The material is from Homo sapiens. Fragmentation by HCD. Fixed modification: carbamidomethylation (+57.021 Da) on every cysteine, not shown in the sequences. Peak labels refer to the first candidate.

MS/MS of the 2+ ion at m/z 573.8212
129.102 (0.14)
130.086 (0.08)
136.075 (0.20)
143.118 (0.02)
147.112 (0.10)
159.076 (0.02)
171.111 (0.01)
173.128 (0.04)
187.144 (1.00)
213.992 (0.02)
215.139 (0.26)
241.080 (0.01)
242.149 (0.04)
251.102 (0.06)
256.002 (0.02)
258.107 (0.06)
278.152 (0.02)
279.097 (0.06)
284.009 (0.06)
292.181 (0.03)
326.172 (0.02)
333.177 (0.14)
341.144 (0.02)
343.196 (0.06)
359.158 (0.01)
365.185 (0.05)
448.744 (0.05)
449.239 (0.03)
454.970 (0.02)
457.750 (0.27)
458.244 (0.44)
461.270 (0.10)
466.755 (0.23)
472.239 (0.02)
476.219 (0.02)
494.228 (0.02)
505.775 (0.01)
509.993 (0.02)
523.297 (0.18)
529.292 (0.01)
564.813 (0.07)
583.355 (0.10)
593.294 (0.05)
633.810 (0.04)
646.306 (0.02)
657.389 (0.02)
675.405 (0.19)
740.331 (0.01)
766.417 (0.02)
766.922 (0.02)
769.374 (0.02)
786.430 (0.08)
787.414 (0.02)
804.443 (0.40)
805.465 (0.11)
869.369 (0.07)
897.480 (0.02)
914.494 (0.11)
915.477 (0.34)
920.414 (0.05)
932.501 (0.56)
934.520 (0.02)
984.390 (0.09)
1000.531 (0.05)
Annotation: 147.112 is y1; 333.177 is y3; 461.270 is y4; 675.405 is y6; 804.443 is y7; 932.501 is y8; 466.755 is y8^2+; 523.297 is y9^2+; 215.139 is b2; 343.196 is b3; 472.239 is b4; 1000.531 is b9; 129.102 is y1-18; 130.086 is y1-17; 657.389 is y6-18; 786.430 is y7-18; 787.414 is y7-17; 914.494 is y8-18; 915.477 is y8-17; 457.750 is y8-18^2+; 458.244 is y8-17^2+; 326.172 is b3-17; 187.144 is a2; 564.813 is precursor-18^2+; 242.149 is int(LQ); 258.107 is int(QE); 341.144 is int(QET-18); 359.158 is int(QET)
Possible identities: {"TLQETLKGEK": 0.99}
Modified residues: none
Calculated mass: 1145.6292 Da
Matched intensity: 78%
Species: Homo sapiens
Stretches of unproven order: T5-L6, G8-E9